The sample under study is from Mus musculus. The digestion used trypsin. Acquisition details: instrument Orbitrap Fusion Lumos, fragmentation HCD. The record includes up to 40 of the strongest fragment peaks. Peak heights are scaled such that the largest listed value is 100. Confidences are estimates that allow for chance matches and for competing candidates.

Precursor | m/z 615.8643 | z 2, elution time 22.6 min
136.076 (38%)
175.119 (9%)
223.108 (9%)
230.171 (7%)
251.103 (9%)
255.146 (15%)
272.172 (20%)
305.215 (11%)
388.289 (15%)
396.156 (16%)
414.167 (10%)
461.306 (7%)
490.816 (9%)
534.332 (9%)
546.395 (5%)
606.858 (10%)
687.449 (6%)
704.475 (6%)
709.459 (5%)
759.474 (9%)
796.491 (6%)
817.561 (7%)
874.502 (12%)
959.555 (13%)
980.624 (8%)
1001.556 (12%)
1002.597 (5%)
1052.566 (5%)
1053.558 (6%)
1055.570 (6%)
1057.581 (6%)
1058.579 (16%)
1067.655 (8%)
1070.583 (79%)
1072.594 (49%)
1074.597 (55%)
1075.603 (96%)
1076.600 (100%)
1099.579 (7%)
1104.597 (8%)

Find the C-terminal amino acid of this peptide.
Arginine, R.

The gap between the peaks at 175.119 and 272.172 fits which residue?
Difference 97.053, in line with proline (P) (residue mass 97.053).

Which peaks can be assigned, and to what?
y1+ = 175.119, y2+ = 272.172, y3+ = 704.475, y4+ = 817.561, y5+ = 980.624, y5++ = 490.816, y6+ = 1067.655, y6++ = 534.332, b2+ = 251.103, b3+ = 414.167, b5+ = 959.555, y2-NH3+ = 255.146, y3-NH3+ = 687.449, b3-H2O+ = 396.156, a2+ = 223.108, precursor-H2O++ = 606.858, internal YLK[TMTpro] = 709.459, internal SYLK[TMTpro] = 796.491, imm(Y) = 136.076, whole tag = 305.215

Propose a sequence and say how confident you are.
- YSYLK[TMTpro]PR, probability 0.99